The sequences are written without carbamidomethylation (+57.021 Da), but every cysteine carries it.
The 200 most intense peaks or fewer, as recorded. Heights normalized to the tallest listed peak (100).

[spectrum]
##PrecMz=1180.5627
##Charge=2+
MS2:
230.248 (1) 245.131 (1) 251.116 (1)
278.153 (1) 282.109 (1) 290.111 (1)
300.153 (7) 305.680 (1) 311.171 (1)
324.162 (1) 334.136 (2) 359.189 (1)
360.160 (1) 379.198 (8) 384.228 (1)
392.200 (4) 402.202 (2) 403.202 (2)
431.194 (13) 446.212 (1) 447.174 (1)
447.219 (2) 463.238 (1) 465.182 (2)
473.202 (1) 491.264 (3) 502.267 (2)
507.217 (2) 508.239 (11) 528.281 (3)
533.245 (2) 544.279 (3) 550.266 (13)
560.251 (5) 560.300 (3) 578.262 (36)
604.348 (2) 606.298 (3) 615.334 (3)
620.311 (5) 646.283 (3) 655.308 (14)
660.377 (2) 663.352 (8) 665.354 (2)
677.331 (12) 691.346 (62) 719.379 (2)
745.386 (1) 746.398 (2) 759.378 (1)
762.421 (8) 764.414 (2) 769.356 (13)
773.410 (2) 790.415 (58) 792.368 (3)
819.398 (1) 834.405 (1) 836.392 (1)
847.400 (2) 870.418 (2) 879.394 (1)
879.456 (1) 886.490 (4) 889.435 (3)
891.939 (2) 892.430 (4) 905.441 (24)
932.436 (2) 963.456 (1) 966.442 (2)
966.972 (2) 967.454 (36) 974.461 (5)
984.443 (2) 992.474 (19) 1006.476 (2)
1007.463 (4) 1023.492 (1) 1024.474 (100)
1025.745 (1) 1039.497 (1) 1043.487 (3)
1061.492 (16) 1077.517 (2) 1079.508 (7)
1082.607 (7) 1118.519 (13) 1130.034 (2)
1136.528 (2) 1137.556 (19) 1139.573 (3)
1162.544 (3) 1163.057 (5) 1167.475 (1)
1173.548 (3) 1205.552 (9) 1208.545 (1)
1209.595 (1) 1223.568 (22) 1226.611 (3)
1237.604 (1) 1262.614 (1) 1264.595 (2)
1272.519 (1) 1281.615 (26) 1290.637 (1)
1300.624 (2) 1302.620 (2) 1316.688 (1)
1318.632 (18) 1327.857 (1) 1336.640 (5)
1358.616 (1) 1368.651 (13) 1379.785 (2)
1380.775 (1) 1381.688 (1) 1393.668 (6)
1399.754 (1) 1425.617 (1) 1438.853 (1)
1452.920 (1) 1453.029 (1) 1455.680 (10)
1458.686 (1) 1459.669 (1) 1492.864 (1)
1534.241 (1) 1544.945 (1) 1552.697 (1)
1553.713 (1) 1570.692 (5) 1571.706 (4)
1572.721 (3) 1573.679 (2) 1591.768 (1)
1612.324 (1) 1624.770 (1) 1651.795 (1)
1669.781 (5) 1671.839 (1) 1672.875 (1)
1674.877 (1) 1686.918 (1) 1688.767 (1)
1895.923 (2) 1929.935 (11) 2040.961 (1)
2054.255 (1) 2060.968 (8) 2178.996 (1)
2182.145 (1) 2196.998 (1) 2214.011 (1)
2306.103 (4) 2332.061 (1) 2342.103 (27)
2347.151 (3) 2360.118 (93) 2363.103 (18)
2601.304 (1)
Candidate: ADIMFLVDSSGSIGPTNFETMK (confidence 0.99)
PTMs: none
Bonds covered: 18 of 21
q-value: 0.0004
Protein: Collagen alpha-5(VI) chain (Col6a5, A6H584)
Protein's organism: Mus musculus
Observed mass: 2359.111 Da
Stretches of unproven order: A1-I3, P15-T16
Identified fragments: 1024.474 -> y9, 2360.118 -> parent, 691.346 -> b6, 790.415 -> b7, 578.262 -> b5, 967.454 -> y8, 1281.615 -> y12, 905.441 -> b8, 1223.568 -> b12, 992.474 -> b9, 1137.556 -> y10, 1318.632 -> b13-H2O, 1061.492 -> b10-H2O, 655.308 -> y5, 431.194 -> b4, 1368.651 -> y13, 550.266 -> a5, 1118.519 -> b11-H2O, 769.356 -> y6, 508.239 -> y4, 1929.935 -> y18, 1455.680 -> y14, 1205.552 -> b12-H2O, 2060.968 -> y19, 663.352 -> a6, 762.421 -> a7, 379.198 -> y3, 300.153 -> b3, 1079.508 -> b10, 1393.668 -> b14, 1669.781 -> y16, 560.251 -> b5-H2O, 974.461 -> b9-H2O, 1570.692 -> y15, 1336.640 -> b13, 392.200 -> int(IMF), 1007.463 -> y9-NH3, 1571.706 -> y15 iso1, 491.264 -> int(MFLV), 1572.721 -> y15 iso2, 403.202 -> a4, 891.939 -> y17^2+, 1006.476 -> y9-H2O, 1264.595 -> y12-NH3, 1136.528 -> b11, 278.153 -> y2, 2214.011 -> b21, 2196.998 -> b21-NH3, 360.160 -> int(DIM), 245.131 -> int(IM), 1591.768 -> b16, 1688.767 -> b17-NH3, 1552.697 -> y15-H2O, 1553.713 -> y15-H2O iso1

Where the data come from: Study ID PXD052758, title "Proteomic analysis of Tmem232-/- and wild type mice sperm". Organism(s): Mus musculus. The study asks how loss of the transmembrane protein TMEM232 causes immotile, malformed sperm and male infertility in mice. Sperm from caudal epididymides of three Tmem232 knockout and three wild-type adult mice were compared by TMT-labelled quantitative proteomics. Experimental condition: material: sperm from caudal epididymis; time: 8 weeks old; multiplexed genotypes: Tmem232 knockout and wild type. Digestion was done with trypsin. The spectra were recorded on timsTOF Pro. The peak lists were processed by MaxQuant, which moves fragments of known charge to their 1+ m/z.